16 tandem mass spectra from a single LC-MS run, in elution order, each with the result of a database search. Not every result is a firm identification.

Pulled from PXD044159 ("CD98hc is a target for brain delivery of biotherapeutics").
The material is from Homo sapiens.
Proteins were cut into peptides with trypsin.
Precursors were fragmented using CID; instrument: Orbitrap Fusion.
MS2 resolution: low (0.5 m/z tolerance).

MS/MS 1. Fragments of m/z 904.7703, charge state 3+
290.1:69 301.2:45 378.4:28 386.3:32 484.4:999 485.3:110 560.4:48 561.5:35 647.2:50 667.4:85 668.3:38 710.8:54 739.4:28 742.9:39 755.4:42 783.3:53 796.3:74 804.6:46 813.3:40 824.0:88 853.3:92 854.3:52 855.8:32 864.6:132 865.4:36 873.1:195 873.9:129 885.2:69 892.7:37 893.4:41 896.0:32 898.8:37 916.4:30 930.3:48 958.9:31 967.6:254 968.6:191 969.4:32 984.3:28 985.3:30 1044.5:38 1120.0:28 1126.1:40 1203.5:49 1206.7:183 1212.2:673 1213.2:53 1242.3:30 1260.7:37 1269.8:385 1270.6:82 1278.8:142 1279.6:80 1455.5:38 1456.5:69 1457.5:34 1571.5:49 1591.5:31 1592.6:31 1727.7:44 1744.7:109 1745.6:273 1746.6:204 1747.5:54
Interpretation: (tmt)-APK(tmt)PDGPGGGPGGSHMGGN(deam)YGDDR, probability 0.45; else other, probability 0.55
Marked peaks: b5^2+ at 484.4, b22^2+ at 1212.2, b23^2+ at 1269.8, y19 at 1745.6, b5 at 967.6, y19 M+1 at 1746.6, y19^2+ at 873.1, b5 M+1 at 968.6, y23^2+ at 1206.7, b15^2+ at 864.6, y2 at 290.1, y14^2+ at 710.8, b1 at 301.2, b3 at 755.4, b20^2+ at 1126.1, b19^2+ at 1044.5, precursor-18^3+ at 898.8, b23-18^2+ at 1260.7, y17 at 1591.5, y17 M+1 at 1592.6, y9 at 985.3, b3^2+ at 378.4, y15^2+ at 739.4

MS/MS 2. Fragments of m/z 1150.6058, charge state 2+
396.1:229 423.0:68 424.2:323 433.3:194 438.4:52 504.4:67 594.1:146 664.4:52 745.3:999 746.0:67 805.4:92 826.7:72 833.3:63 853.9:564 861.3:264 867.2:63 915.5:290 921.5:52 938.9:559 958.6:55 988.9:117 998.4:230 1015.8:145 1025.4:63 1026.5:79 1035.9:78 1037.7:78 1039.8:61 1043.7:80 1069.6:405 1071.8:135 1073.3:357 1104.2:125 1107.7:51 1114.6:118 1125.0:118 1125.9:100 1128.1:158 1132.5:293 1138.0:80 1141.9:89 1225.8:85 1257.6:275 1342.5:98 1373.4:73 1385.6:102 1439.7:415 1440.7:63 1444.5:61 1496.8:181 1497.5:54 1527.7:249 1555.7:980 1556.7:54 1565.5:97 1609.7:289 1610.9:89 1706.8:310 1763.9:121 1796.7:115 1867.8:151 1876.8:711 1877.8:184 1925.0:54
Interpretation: (tmt)-GHP(ox)GPP(ox)GPP(ox)GEQGLP(ox)GAAGK(tmt), probability 0.75; else other, probability 0.25
Marked peaks: y6 at 745.3, b14 at 1555.7, y18 at 1876.8, y16^2+ at 853.9, y18^2+ at 938.9, y13 at 1439.7, b2 at 424.2, y16 at 1706.8, y8 at 915.5, y15 at 1609.7, b11 at 1257.6, b7 at 861.3, a14 at 1527.7, y19-18^2+ at 998.4, a2 at 396.1, y2 at 433.3, y18 M+1 at 1877.8, y14 at 1496.8, b18 at 1867.8, b4 at 594.1, y17 at 1763.9, b17 at 1796.7, b12 at 1385.6, y12 at 1342.5, y15^2+ at 805.4, y9-17 at 1026.5, y3 at 504.4, y9-18 at 1025.4, y13 M+1 at 1440.7, a7 at 833.3, b14 M+1 at 1556.7, b19 at 1925.0

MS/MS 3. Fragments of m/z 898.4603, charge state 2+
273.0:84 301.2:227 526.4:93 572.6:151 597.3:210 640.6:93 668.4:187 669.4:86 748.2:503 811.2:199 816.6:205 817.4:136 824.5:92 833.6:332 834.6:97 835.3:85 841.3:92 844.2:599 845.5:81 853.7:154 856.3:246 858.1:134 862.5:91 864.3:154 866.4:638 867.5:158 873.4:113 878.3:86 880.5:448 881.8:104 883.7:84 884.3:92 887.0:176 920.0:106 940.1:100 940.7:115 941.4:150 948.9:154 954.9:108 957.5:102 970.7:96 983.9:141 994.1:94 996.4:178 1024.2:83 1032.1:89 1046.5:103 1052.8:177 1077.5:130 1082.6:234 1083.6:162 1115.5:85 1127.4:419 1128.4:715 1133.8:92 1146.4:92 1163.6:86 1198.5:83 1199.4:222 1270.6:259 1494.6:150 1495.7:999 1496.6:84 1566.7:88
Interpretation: (tmt)-APGAAAPSSGPGPC(cam)AAAR with an M+1 precursor, probability 0.80; else other, probability 0.20
Marked peaks: y17^2+ at 748.2, y12 at 1127.4, y9 at 856.3, b1 at 301.2, b5 at 597.3, b6 at 668.4, b10 at 996.4, y17 at 1494.6, b4 at 526.4, a8 at 824.5, b6 M+1 at 669.4, a1 at 273.0, y13 at 1198.5

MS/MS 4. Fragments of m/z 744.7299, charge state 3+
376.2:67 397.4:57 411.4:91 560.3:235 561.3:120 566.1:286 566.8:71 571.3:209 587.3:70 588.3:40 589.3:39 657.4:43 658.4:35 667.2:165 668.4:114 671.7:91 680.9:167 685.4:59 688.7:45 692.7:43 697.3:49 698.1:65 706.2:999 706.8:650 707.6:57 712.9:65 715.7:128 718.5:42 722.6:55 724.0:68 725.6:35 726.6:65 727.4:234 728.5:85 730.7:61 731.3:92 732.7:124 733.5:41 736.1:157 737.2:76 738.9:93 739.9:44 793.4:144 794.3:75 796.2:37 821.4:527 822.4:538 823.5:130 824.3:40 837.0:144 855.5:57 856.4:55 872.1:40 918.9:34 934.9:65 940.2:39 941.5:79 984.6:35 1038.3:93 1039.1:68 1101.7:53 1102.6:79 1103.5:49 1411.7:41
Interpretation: (tmt)-GVGSGPHPPDTQ(deam)QPSPSK(tmt), probability 0.60; else other, probability 0.40
Marked peaks: y11^2+ at 706.2, b7 at 821.4, b10^2+ at 566.1, y3 at 560.3, y5-17 at 727.4, b12^2+ at 680.9, b13-18^2+ at 736.1, b15^2+ at 837.0, b14^2+ or a7 at 793.4, precursor-18^3+ at 738.9, b12-18^2+ at 671.7, b7^2+ at 411.4, y5-17 M+1 at 728.5, y8 at 1102.6, b5 at 587.3, y1 at 376.2, y6-17 at 855.5, y8 M+1 at 1103.5, y11 at 1411.7, y7-17 at 984.6

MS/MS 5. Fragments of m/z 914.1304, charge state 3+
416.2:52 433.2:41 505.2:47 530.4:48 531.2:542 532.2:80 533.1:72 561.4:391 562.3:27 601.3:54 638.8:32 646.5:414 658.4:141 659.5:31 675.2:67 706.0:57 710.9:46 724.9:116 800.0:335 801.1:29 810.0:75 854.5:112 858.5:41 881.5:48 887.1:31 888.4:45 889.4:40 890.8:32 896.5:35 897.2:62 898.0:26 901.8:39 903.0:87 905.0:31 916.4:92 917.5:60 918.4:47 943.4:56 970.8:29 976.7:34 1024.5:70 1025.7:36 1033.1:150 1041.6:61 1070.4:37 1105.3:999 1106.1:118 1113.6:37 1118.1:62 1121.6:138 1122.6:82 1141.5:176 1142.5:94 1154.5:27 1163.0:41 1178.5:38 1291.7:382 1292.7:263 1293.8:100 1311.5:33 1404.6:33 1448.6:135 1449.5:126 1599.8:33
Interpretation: no peptide assigned

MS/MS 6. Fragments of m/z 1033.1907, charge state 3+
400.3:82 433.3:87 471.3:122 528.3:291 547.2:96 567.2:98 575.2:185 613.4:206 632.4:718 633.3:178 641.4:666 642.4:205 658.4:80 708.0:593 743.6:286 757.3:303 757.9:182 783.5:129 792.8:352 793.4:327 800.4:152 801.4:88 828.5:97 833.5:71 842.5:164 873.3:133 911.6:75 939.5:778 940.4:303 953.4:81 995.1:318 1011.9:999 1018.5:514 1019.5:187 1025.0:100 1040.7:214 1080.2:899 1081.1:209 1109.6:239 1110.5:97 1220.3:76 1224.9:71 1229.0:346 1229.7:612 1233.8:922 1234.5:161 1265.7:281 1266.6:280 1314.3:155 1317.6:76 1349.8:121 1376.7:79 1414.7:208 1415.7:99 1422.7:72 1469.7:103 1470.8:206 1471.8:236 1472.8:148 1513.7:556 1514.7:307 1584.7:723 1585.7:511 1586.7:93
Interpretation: (tmt)-GLAGLP(ox)GQP(ox)GPP(ox)GHP(ox)GPP(ox)GEP(ox)GTDGAAGK(tmt), probability 0.70; else other, probability 0.30
Marked peaks: b24^2+ at 1233.8, y21^2+ at 1080.2, b8 at 939.5, y15 at 1584.7, y5 at 632.4, b5 at 641.4, y13^2+ at 708.0, b14 at 1513.7, y9 at 1018.5, y15 M+1 at 1585.7, y15^2+ at 792.8, y24^2+ at 1229.0, y19^2+ at 995.1, b14 M+1 at 1514.7, b14^2+ at 757.3, b8 M+1 at 940.4, b4 at 528.3, b10 at 1109.6, y14 at 1471.8, b20^2+ at 1040.7, y13 at 1414.7, a5 at 613.4, b5 M+1 at 642.4, y9 M+1 at 1019.5, y5 M+1 at 633.3, b16^2+ at 842.5, y26^2+ at 1314.3, y14 M+1 at 1472.8, a7 at 783.5, b3 at 471.3, y27^2+ at 1349.8, y13 M+1 at 1415.7, b10 M+1 at 1110.5, y2 at 433.3, b2 at 400.3, b13 at 1376.7, y12 at 1317.6, y24-18^2+ at 1220.3, a8 at 911.6, b16-18^2+ at 833.5

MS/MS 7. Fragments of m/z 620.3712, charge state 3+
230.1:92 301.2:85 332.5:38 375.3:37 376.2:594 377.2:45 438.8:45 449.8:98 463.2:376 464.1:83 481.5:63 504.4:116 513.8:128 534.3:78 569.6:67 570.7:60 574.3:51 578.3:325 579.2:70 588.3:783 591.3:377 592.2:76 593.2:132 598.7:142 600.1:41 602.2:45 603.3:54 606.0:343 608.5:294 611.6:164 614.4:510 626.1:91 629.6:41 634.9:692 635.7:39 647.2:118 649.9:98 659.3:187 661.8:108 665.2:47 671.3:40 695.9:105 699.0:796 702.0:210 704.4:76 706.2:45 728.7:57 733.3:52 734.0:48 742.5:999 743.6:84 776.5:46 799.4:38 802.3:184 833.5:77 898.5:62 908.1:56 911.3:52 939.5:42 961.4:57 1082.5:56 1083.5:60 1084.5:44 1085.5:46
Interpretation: K(tmt)LEAQVQELQSK(tmt), probability 0.90; else (tmt)-KLEAQVQELQSK(tmt), probability 0.05
The site of the modification is ambiguous.
Calculated mass: 1858.0930 Da
Precursor mass error: -0.6 ppm
Protein's organism: Homo sapiens
Order taken from the database: K1-A4
Marked peaks (best match): b11^2+ at 742.5, b10^2+ at 699.0, b9^2+ at 634.9, y1 at 376.2, precursor-18^3+ at 614.4, y3 at 591.3, y2 at 463.2, b8^2+ at 578.3, b7^2+ at 513.8, b6^2+ at 449.8, y2 M+1 at 464.1, y5 at 833.5, y4 at 704.4, y3 M+1 at 592.2, y6^2+ at 481.5, b6 at 898.5, y6 at 961.4, y3-17 at 574.3, y1 M+1 at 377.2, b4 at 671.3, b5 at 799.4

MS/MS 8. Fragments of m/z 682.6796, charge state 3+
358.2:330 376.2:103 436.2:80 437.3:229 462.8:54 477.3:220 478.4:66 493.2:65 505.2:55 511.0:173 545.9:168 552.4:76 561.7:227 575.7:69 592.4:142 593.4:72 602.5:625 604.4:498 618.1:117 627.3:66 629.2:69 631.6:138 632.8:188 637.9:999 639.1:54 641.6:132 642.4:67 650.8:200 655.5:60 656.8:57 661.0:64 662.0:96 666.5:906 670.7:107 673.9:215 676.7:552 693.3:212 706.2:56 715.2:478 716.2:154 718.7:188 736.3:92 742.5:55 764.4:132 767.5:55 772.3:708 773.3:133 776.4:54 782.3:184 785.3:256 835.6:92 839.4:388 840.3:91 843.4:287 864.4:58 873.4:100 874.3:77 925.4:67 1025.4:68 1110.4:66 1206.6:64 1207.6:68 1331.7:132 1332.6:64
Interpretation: (tmt)-GPP(ox)GPMGPPGLAGPP(ox)GESGR, probability 0.55; else (tmt)-GPPGPM(ox)GPPGLAGPP(ox)GESGR, probability 0.05; else other, probability 0.40
The site of the modification is ambiguous.
Marked peaks (best match): b12^2+ at 637.9, b13^2+ at 666.5, y8 at 772.3, b11^2+ at 602.5, precursor-18^3+ at 676.7, y13^2+ at 604.4, y7 at 715.2, b7 at 839.4, y7^2+ at 358.2, y9 at 843.4, y14^2+ at 632.8, b6 at 782.3, b10^2+ at 545.9, y7 M+1 at 716.2, y8 M+1 at 773.3, b13 at 1331.7, b6-18 at 764.4, y6 at 618.1, b7 M+1 at 840.3, y13 at 1207.6, y12 at 1110.4, b13 M+1 at 1332.6, b17^2+ at 864.4, y5 at 505.2

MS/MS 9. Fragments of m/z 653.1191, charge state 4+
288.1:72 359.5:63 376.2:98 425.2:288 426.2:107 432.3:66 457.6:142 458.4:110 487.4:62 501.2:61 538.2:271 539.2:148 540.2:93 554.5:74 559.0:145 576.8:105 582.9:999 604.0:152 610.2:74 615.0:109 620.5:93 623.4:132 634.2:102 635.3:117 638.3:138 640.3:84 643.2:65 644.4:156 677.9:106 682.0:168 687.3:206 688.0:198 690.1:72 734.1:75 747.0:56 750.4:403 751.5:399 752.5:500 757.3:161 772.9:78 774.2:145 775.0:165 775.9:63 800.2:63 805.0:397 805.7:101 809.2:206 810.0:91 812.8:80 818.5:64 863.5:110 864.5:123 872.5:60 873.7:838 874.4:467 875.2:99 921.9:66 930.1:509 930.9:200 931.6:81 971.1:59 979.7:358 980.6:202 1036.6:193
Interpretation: (tmt)-MK(tmt)PVSDQEENELVILHLR with an M+1 precursor, probability 0.55; else (tmt)-MK(tmt)PVSDQ(deam)EENELVILHLR, probability 0.30; else other, probability 0.15
Protein's organism: Homo sapiens
Marked peaks (best match): b11^2+ at 873.7, b12^2+ at 930.1, y6 at 750.4, b13^2+ at 979.7, y3 at 425.2, y4 at 538.2, b8^2+ at 687.3, b10^2+ at 809.2, b6^2+ at 559.0, b11-18^2+ at 864.5, y7 at 863.5, y3 M+1 at 426.2, y5-17 at 634.2, y2 at 288.1, y7^2+ at 432.3, b5^2+ at 501.2, y12^2+ at 747.0

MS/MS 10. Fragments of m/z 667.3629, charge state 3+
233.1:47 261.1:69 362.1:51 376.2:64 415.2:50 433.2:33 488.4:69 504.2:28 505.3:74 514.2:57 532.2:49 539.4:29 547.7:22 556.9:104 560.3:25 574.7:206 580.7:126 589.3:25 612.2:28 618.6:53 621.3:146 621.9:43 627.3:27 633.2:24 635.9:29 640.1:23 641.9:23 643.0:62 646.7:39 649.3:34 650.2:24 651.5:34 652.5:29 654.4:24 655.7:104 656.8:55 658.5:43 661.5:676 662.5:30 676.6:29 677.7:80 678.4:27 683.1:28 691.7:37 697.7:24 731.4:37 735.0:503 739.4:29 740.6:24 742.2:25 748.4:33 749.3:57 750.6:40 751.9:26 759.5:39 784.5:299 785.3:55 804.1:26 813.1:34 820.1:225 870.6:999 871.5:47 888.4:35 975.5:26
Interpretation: FLTAVNLEHPEMLEK(tmt), probability 0.99
Calculated mass: 1999.0651 Da
Precursor mass error: +0.9 ppm
Protein's organism: Homo sapiens
Order taken from the database: F1-L2, P10-E11, M12-L13
Marked peaks: y13^2+ at 870.6, precursor-18^3+ at 661.5, y10^2+ at 735.0, y11^2+ at 784.5, y12^2+ at 820.1, y13-18^3+ at 574.7, y8^2+ at 621.3, y13^3+ at 580.7, y7^2+ at 556.9, y9^2+ at 677.7, y2 at 505.3, b2 at 261.1, y1 at 376.2, b5-18 at 514.2, y4 at 749.3, b3 at 362.1, b4-18 at 415.2, b5 at 532.2, a2 at 233.1, b7 at 759.5, b8 at 888.4, b4 at 433.2, y6 at 975.5

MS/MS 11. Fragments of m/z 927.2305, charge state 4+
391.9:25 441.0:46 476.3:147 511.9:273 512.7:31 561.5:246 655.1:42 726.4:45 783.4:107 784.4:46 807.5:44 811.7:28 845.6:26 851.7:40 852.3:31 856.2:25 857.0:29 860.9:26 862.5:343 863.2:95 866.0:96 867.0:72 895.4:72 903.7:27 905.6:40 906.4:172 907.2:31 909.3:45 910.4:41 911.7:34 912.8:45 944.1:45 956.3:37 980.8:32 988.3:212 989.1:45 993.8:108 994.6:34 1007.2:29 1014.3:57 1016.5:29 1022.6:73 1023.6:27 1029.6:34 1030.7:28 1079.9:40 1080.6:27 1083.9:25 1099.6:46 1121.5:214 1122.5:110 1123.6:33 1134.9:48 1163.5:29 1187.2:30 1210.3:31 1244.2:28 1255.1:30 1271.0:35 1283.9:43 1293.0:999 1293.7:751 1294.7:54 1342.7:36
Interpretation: (tmt)-EQPAAGPAAVPGGGSATAVRPPVPAVDFGNAQEAYR with an M+1 precursor, probability 0.40; else (tmt)-EQPAAGPAAVPGGGSATAVRPPVPAVDFGNAQ(deam)EAYR, probability 0.20; else (tmt)-EQPAAGPAAVPGGGSATAVRPPVPAVDFGN(deam)AQEAYR, probability 0.20; else other, probability 0.20
Protein's organism: Homo sapiens
Marked peaks (best match): y26^2+ at 1293.0, y26^3+ or b7-18 at 862.5, b9^2+ at 511.9, b10^2+ at 561.5, b10 at 1121.5, b20^2+ at 988.3, b8^2+ at 476.3, b10 M+1 at 1122.5, y18^2+ or y31^3+ at 993.8, b6 at 783.4, y16^2+ at 866.0, b9 at 1022.6, b6 M+1 at 784.4, b5 at 726.4, y23^2+ at 1187.2, y25^2+ at 1244.2, b9 M+1 at 1023.6

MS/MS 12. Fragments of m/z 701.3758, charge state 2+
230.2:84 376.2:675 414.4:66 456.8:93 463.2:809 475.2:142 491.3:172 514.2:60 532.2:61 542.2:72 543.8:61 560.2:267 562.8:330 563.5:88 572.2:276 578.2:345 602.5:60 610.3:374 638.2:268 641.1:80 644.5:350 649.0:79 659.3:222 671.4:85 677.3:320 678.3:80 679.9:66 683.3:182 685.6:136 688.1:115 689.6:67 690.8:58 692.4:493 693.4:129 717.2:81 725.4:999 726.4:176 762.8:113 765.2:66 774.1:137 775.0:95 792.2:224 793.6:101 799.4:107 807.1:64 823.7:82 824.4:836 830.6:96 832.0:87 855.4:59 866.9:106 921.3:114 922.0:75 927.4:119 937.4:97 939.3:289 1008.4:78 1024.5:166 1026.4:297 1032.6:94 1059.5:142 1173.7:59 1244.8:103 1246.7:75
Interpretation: TFESLVDFSK(tmt), probability 0.99
Calculated mass: 1400.7390 Da
Precursor mass error: -1.4 ppm
Protein's organism: Homo sapiens
Order taken from the database: T1-E3
Marked peaks: y4 at 725.4, y5 at 824.4, y2 at 463.2, y1 at 376.2, precursor-18^2+ at 692.4, y3 at 610.3, b5 at 578.2, b6 at 677.3, b9 at 1026.4, b8 at 939.3, b5-18 at 560.2, b7 at 792.2, b6-18 at 659.3, y4 M+1 at 726.4, y7 at 1024.5, b8-18 at 921.3, y6 at 937.4, b6 M+1 at 678.3, b9-18 at 1008.4

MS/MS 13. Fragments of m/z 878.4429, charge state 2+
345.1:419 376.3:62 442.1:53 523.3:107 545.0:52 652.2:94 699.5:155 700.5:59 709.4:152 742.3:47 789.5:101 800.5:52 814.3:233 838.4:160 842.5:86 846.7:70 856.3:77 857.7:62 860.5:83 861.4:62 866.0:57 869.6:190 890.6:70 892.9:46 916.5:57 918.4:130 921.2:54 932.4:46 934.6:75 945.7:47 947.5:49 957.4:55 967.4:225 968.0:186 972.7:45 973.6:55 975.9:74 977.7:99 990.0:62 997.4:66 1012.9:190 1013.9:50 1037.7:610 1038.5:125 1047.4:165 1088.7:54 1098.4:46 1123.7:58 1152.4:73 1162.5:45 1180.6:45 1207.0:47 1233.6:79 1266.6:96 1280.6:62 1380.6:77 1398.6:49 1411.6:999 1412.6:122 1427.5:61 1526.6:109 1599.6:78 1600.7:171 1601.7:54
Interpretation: (tmt)-N(deam)MQNAEEWFK(tmt), probability 0.95
Calculated mass: 1754.8704 Da
Precursor mass error: +0.5 ppm
Protein's organism: Homo sapiens
Order taken from the database: none
Marked peaks: y9 at 1411.6, b1 at 345.1, y5 at 967.4, precursor-18^2+ at 869.6, b7 at 1047.4, y4 at 838.4, y3 at 709.4, b6 at 918.4, y6 at 1038.5, y9 M+1 at 1412.6, y2 at 523.3, b5 at 789.5, b8 at 1233.6, b9 at 1380.6, y7 at 1152.4, y8 at 1280.6, y1 at 376.3

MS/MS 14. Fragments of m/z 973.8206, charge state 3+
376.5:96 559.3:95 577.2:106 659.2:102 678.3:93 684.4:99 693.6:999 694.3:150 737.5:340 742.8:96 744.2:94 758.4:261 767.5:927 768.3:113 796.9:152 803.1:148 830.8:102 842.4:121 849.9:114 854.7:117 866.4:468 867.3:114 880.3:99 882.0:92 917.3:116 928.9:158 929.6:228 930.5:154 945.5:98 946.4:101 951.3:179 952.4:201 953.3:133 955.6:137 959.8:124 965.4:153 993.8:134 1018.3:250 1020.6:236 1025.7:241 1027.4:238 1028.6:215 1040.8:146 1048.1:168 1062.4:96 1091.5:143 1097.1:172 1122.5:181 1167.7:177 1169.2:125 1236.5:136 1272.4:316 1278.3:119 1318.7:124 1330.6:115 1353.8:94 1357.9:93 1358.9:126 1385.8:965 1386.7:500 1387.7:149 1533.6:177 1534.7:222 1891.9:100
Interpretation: (tmt)-C(cam)PVMLVVGDNAPAEDGVVEC(cam)NSK(tmt) with an M+1 precursor, probability 0.65; else (tmt)-C(cam)PVMLVVGDN(deam)APAEDGVVEC(cam)NSK(tmt), probability 0.25; else other, probability 0.10
A deamidated peptide is hard to tell from a heavier isotope of the unmodified one.
Protein's organism: Homo sapiens
Marked peaks (best match): b11^2+ at 693.6, b11 at 1385.8, y12^2+ at 767.5, b11 M+1 at 1386.7, y5 at 866.4, y4 at 737.5, b22^2+ at 1272.4, y12-18^2+ at 758.4, b18-18^2+ at 1018.3, b18^2+ at 1027.4, b6 at 929.6, y12 at 1533.6, b6 M+1 at 930.5, y6 at 965.4, y13^2+ at 803.1, b19^2+ at 1091.5, y9 at 1236.5, b14^2+ at 842.4, y15^2+ at 917.3, y5 M+1 at 867.3, y3 at 577.2, y16^2+ at 946.4, b11-18^2+ at 684.4, y1 at 376.5, y3-18 at 559.3

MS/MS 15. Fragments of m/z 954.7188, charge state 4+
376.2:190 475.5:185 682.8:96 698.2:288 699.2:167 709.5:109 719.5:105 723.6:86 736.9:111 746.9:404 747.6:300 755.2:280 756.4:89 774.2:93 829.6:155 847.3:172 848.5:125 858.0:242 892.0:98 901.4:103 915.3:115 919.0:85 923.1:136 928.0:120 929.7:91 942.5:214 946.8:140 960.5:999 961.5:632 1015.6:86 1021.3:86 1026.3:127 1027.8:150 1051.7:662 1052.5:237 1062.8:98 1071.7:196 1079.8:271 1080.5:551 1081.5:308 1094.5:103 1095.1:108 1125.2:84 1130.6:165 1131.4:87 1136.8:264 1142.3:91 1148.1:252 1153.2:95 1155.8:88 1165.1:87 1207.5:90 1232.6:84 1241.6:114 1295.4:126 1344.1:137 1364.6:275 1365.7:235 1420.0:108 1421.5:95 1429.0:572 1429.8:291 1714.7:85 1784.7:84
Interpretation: (tmt)-GFP(ox)GDAGLP(ox)GPP(ox)GFLGPP(ox)GP(ox)AGTP(ox)GQIDC(cam)DTDVK(tmt), probability 0.20; else (tmt)-GFP(ox)GDAGLP(ox)GPP(ox)GFLGP(ox)P(ox)GPAGTP(ox)GQIDC(cam)DTDVK(tmt), probability 0.15; else other, probability 0.65
The site of the modification is ambiguous.
Marked peaks (best match): b8 at 960.5, y18^2+ at 1051.7, b8 M+1 at 961.5, y26^2+ at 1429.0, y11^2+ at 746.9, y20^2+ at 1136.8, b8-18 at 942.5, y1 at 376.2, b7 at 847.3, b10 at 1130.6, b15^2+ at 829.6, y24^2+ at 1344.1, y23^2+ at 1295.4, b5 at 719.5, b10 M+1 at 1131.4

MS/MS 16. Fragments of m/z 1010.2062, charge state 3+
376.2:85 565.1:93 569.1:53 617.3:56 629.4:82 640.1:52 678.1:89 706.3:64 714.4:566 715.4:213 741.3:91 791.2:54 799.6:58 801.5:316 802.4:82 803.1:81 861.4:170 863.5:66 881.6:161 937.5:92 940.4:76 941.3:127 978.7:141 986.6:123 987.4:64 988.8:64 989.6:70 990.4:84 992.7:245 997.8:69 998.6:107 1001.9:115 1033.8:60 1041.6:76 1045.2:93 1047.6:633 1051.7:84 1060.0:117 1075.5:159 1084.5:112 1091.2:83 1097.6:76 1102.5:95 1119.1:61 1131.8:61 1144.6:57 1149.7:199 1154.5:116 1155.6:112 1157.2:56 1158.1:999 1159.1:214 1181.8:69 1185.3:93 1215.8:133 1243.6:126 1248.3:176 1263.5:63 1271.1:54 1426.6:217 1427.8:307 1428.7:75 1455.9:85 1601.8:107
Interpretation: (tmt)-NTPSPDVTLGTN(deam)PGTEDIQFPIQK(tmt), probability 0.40; else (tmt)-NTPSPDVTLGTNPGTEDIQFPIQK(tmt) with an M+1 precursor, probability 0.35; else (tmt)-N(deam)TPSPDVTLGTNPGTEDIQFPIQK(tmt), probability 0.05; else other, probability 0.20
Protein's organism: Homo sapiens
Marked peaks (best match): b20^2+ at 1158.1, y4 at 714.4, y12^2+ at 801.5, b12 at 1427.8, y4 M+1 at 715.4, y5 at 861.4, b19-18^2+ at 1075.5, b9 at 1154.5, b19^2+ or y7-18 at 1084.5, y12 at 1601.8, y7 at 1102.5, y17^2+ at 1045.2, y1 at 376.2, b4 at 629.4, b8 at 1041.6, b7 at 940.4, b12 M+1 at 1428.7, y6 at 989.6, y3 at 617.3, b14^2+ at 791.2